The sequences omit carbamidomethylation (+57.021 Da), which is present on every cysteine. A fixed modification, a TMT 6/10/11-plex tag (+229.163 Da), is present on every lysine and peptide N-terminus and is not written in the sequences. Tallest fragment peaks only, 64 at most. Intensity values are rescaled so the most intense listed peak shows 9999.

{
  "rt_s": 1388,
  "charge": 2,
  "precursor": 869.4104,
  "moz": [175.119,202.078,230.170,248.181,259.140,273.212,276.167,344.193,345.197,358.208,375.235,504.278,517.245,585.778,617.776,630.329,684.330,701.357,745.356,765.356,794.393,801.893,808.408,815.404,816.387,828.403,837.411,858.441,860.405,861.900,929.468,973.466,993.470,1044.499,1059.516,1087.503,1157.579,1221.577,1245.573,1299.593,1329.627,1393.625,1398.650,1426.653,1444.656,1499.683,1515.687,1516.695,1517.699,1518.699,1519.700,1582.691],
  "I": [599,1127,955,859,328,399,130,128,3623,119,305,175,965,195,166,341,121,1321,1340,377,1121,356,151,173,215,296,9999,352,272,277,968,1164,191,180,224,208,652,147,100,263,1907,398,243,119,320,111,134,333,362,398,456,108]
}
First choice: N(deam)GDIDIDNM(ox)EVTR, 99%
Modifications: deamidation on N1 and oxidation on M9; Elemental formula: C67[13C]4H117N18[15N]O29S; Calculated monoisotopic mass: 1736.8090 Da; Intensity explained: 79%; Backbone bonds with an ion: 11 of 12; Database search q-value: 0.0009
Annotated peaks: {"175.119": "y1", "230.170": "intact tag", "259.140": "y2-NH3", "276.167": "y2", "345.197": "b1", "358.208": "y3-NH3", "375.235": "y3", "504.278": "y4", "517.245": "b3", "630.329": "b4", "701.357": "y6-CH4SO", "745.356": "b5", "765.356": "y6", "816.387": "y7-CH4SO", "837.411": "precursor-CH4SO++", "858.441": "b6", "860.405": "precursor-H2O++", "929.468": "y8-CH4SO", "973.466": "b7", "993.470": "y8", "1044.499": "y9-CH4SO", "1059.516": "a8", "1087.503": "b8", "1157.579": "y10-CH4SO", "1221.577": "y10", "1299.593": "b10-CH4SO", "1329.627": "y12-CH4SO", "1393.625": "y12", "1398.650": "b11-CH4SO", "1444.656": "b11-H2O"}

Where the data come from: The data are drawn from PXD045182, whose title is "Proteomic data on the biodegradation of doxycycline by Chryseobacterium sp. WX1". Species: Chryseobacterium sp. P567. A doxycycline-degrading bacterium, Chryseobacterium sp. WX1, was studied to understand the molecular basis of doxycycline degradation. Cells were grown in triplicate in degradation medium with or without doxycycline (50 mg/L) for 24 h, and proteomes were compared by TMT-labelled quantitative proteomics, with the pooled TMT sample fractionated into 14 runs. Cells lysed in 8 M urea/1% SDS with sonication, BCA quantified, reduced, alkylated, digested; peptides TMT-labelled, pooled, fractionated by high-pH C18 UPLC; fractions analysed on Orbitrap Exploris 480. Recorded for this sample: strain: WX1; material: cells; time: 24 h; medium: doxycycline degradation medium. For digestion, trypsin was used. Spectra were recorded on Orbitrap Exploris 480 using HCD fragmentation.